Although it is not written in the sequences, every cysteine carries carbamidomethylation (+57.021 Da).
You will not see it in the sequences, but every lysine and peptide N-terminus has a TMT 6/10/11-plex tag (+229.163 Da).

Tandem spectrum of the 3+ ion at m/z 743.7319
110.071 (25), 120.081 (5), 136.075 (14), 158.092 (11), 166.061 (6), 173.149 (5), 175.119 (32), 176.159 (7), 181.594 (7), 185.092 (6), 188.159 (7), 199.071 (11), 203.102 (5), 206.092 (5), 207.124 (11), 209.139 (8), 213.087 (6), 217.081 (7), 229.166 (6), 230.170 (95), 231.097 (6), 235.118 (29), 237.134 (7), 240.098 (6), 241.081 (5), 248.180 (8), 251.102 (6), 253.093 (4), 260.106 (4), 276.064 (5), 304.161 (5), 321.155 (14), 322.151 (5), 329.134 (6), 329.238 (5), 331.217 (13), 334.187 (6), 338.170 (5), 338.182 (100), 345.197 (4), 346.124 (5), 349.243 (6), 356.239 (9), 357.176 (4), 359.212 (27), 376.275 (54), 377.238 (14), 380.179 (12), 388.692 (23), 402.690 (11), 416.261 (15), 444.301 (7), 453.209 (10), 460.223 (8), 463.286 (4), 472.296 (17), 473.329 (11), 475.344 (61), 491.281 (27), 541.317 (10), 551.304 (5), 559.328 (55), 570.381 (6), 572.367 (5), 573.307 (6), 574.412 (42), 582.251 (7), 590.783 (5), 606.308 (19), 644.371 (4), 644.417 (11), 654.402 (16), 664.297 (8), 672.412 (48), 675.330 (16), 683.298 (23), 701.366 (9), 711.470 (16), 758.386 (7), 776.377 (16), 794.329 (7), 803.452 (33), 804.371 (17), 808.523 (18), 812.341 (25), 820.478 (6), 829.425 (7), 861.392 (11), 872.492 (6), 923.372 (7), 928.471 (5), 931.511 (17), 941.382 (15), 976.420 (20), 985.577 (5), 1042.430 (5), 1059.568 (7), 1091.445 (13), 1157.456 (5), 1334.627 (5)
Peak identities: 376.275: y1 +K | 475.344: y2 +V | 574.412: y3 +V | 711.470: y4 +H | 356.239: y4²⁺ | 808.523: y5 +P | 359.212: b1 +E | 472.296: b2 +I | 559.328: b3 +S | 672.412: b4 +I | 803.452: b5 +M | 931.511: b6 +Q | 1059.568: b7 +Q | 1334.627: b9 +CD | 541.317: b3-H2O | 654.402: b4-H2O | 331.217: a1 | 444.301: a2 | 644.417: a4 | 322.151: int SPH | 334.187: int PHV | 460.223: int SIMQ | 110.071: imm H | 230.170: whole tag
Peptide matches:
#1 EISIMQQCDSPHVVK (confident, 99%)
Mods: only the fixed ones
Molecular formula: C90[13C]8H163N23[15N]2O29S2
Calculated monoisotopic mass: 2228.1699 Da
Precursor error: +1.8 ppm
Intensity explained: 43%
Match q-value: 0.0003
Neutral mass: 2228.174 Da
Order taken from the database: C8-D9

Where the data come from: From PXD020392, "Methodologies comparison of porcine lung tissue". The sample under study is from Sus scrofa domesticus. Experimental condition: material: lung tissue; tmt mix: control and hydrogen sulfide inhalation lung samples; fraction: fraction 4. The protease used was trypsin. The peptide ions were fragmented by HCD; the mass spectrometer was Orbitrap Fusion Lumos.